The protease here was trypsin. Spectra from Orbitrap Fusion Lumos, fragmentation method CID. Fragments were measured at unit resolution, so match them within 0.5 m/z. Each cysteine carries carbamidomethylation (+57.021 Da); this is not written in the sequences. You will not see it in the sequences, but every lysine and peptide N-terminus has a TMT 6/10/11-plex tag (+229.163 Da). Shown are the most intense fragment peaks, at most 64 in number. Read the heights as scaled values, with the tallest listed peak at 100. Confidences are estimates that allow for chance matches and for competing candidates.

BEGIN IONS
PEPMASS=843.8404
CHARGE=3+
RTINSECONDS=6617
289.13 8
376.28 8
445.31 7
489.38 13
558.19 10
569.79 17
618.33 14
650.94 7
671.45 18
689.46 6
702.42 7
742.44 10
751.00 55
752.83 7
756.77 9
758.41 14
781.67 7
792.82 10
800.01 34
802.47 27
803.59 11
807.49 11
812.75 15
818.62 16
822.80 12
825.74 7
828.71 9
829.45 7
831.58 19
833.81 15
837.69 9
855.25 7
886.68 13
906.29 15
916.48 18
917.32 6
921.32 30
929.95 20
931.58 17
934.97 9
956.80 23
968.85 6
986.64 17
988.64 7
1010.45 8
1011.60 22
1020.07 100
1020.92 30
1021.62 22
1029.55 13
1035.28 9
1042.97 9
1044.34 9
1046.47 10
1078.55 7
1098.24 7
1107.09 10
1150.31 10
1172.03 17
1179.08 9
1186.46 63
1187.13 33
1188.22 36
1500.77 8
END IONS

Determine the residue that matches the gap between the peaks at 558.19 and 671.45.
The gap equals 113.26 and corresponds to leucine or isoleucine (L/I), which has a residue mass of 113.08.

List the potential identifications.
1) SQILSGTLPKDELAELK, 99%

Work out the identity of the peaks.
  289.13 a1
  376.28 y1
  445.31 b2
  489.38 y2
  558.19 b3
  618.33 y3
  671.45 b4
  689.46 y4
  702.42 y8 2+
  751.00 y9 2+
  758.41 b5
  800.01 b11 2+
  802.47 y5
  803.59 y5 iso1
  807.49 y10 2+
  886.68 y12 2+
  916.48 b7
  917.32 b7 iso1
  921.32 b13 2+ or y13-H2O 2+
  929.95 y13 2+
  931.58 y6
  956.80 b14 2+
  986.64 y14 2+
  1011.60 b8-H2O
  1029.55 b8
  1042.97 y15 2+
  1046.47 y7
  1098.24 y16-H2O 2+
  1107.09 y16 2+
  1500.77 y9

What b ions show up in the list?
b2, b3, b4, b5, b7, b8, b11 and b14.